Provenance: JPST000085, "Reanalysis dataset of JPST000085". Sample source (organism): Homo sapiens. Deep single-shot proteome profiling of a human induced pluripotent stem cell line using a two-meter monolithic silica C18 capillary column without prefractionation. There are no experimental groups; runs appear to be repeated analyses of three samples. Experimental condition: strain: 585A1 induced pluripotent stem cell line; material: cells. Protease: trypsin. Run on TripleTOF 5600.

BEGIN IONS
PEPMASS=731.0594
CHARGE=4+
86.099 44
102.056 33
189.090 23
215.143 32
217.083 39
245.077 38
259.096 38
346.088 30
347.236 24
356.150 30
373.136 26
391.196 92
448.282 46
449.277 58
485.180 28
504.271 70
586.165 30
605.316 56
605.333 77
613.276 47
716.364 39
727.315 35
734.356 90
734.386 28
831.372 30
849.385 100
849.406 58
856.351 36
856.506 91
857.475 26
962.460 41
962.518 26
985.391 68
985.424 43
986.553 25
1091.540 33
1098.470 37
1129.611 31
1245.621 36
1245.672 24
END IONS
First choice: GDAEKPEEELEEDDDEELDETLSER, probability 0.90
Modifications: none
Theoretical neutral mass: 2920.2105 Da
Mass error: -0.7 ppm
Explained intensity: 45%
Protein match: Mitochondrial import receptor subunit TOM22 homolog (TOMM22, Q9NS69)
Ion assignments:
  391.196 y3
  504.271 y4
  605.333 y5
  734.356 y6
  849.385 y7
  962.460 y8
  1091.540 y9
  373.136 b4
  727.315 b7
  985.424 b9
  716.364 y6-H2O
  831.372 y7-H2O
  245.077 int. ED
  346.088 int. DDD
  86.099 imm. L/I